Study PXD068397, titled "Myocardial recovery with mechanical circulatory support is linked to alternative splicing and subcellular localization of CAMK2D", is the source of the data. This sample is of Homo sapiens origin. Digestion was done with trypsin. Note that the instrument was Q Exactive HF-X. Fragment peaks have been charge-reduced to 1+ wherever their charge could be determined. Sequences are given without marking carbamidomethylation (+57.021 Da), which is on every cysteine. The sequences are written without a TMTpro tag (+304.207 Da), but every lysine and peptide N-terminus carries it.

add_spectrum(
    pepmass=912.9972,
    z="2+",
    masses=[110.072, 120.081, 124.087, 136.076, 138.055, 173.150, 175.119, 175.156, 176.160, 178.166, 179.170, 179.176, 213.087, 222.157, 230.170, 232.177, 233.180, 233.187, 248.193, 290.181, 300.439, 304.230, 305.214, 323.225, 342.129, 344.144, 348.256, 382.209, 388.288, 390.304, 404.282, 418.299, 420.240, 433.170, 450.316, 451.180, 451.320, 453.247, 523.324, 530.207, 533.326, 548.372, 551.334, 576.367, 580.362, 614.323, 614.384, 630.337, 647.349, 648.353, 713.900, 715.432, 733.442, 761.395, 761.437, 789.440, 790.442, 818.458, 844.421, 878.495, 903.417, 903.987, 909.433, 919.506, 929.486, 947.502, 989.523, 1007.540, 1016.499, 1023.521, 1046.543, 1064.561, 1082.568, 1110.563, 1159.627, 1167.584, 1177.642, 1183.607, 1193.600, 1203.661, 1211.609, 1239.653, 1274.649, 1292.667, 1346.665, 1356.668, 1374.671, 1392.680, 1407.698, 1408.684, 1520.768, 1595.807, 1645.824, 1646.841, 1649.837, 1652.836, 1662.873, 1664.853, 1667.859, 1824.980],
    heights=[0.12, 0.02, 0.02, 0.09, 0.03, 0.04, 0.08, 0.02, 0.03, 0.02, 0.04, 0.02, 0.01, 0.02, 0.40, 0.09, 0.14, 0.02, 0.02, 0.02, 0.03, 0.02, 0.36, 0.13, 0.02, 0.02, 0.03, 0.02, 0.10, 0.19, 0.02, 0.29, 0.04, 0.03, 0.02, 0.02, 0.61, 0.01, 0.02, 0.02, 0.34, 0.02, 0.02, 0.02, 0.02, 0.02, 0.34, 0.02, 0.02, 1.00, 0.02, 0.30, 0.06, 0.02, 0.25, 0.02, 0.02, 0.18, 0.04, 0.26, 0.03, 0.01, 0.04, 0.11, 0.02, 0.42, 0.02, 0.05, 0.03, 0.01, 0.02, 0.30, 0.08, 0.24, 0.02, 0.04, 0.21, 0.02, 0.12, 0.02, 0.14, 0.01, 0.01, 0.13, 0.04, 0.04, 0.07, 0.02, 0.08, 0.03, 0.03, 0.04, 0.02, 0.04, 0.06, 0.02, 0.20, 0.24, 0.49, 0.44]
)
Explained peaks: 451.320 (y1); 614.384 (y2); 715.432 (y3); 878.495 (y4); 1007.540 (y5); 1064.561 (y6); 1177.642 (y7); 1292.667 (y8); 1407.698 (y9); 418.299 (b1); 533.326 (b2); 648.353 (b3); 761.437 (b4); 818.458 (b5); 947.502 (b6); 1110.563 (b7); 1211.609 (b8); 1374.671 (b9); 989.523 (y5-H2O); 1046.543 (y6-H2O); 1159.627 (y7-H2O); 1274.649 (y8-H2O); 630.337 (b3-H2O); 929.486 (b6-H2O); 1193.600 (b8-H2O); 1356.668 (b9-H2O); 390.304 (a1); 733.442 (a4); 919.506 (a6); 1082.568 (a7); 903.987 (precursor-H2O(2+)); 1824.980 (precursor); 344.144 (int(DDI)); 451.180 (int(GEYT)); 136.076 (immonium Y); 305.214 (whole tag)
Sequence: LDDIGEYTYK (0.99)
Modifications: only the fixed ones
Precursor mass error: -0.2 ppm
Source protein: Titin (TTN, Q8WZ42)
Residues: 2683-2692
Precursor neutral mass: 1823.980 Da
Stretches of unproven order: none